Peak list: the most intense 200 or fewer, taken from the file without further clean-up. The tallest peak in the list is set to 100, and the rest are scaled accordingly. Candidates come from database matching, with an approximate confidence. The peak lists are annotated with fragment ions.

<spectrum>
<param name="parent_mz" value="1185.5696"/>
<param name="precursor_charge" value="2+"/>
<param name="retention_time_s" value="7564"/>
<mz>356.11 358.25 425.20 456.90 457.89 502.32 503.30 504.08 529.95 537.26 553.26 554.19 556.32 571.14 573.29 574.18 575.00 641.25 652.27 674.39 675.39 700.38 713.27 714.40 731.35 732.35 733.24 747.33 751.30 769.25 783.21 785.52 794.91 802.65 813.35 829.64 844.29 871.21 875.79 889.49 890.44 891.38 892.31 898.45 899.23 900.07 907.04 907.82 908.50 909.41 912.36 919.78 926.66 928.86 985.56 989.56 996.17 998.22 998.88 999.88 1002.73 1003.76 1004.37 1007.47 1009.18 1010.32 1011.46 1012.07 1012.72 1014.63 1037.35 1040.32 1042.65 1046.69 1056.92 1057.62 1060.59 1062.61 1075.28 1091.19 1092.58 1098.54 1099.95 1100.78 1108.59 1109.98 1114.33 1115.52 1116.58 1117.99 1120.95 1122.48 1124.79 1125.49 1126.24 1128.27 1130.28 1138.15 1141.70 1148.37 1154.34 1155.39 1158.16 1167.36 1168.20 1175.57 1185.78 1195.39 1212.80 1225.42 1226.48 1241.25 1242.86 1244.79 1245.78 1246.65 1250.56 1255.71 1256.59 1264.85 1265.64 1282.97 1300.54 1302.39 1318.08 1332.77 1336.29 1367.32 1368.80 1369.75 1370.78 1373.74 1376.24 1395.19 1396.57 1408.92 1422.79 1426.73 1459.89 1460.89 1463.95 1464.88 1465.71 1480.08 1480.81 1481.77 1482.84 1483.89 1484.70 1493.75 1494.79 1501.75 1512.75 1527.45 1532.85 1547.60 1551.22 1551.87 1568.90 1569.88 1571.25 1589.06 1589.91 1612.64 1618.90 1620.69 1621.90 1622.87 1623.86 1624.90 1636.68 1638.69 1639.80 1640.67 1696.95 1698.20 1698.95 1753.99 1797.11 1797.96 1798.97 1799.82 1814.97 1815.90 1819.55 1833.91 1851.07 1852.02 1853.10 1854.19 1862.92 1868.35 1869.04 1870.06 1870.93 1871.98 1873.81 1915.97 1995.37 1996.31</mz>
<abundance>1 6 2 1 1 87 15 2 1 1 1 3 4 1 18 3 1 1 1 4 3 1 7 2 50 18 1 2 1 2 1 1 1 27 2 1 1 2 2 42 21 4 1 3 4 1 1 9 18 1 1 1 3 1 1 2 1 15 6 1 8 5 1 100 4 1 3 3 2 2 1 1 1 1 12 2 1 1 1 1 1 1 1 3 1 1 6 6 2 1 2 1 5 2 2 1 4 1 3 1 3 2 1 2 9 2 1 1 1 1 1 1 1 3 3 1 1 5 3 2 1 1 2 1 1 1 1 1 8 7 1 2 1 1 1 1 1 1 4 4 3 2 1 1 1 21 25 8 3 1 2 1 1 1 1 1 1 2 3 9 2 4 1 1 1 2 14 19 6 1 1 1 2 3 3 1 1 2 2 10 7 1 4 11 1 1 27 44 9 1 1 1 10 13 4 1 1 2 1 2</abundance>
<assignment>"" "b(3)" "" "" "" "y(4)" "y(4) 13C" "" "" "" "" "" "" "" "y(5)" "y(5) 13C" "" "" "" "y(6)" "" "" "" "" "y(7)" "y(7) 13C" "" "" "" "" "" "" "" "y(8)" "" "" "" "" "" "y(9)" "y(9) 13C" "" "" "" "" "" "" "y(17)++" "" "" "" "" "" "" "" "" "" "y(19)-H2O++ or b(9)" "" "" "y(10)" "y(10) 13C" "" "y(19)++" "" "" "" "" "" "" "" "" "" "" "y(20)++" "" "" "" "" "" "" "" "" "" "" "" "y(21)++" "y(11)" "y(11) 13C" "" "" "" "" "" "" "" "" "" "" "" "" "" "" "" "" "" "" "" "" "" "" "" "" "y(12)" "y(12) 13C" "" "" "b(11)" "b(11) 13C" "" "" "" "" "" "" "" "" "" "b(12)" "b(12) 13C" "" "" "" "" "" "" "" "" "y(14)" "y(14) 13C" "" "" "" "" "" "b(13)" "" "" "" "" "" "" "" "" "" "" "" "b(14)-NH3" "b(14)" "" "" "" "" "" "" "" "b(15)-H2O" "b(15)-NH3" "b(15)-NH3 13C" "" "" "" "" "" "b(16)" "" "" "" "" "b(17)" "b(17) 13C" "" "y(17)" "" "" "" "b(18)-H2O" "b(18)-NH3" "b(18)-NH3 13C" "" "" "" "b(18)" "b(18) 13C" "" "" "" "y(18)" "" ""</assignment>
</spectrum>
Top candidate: (ac)-TDVPTPEESQELLSAGTAPTER - 99%
Modified residues: acetylation on the N-terminus | Monoisotopic mass: 2369.1234 Da | Error: +0.5 ppm | Cleavages seen: 15 of 21 | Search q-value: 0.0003 | Protein match: Glycoside-Pentoside-Hexuronide:Cation Symporter (MFS) (PAPYR_945, A0ABQ8UY63) | Location: 2-23

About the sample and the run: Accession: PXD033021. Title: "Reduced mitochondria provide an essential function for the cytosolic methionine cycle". Sample organism: Paratrimastix pyriformis. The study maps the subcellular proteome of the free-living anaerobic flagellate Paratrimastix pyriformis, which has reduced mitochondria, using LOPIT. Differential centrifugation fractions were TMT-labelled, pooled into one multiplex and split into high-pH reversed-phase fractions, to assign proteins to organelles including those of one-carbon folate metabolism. Sample details: material: cells; tmt channels: differential centrifugation subcellular fractions (LOPIT). The proteins underwent trypsin digestion. Instrument: Orbitrap Fusion (fragmentation by CID). MS2 resolution: low (0.5 m/z tolerance).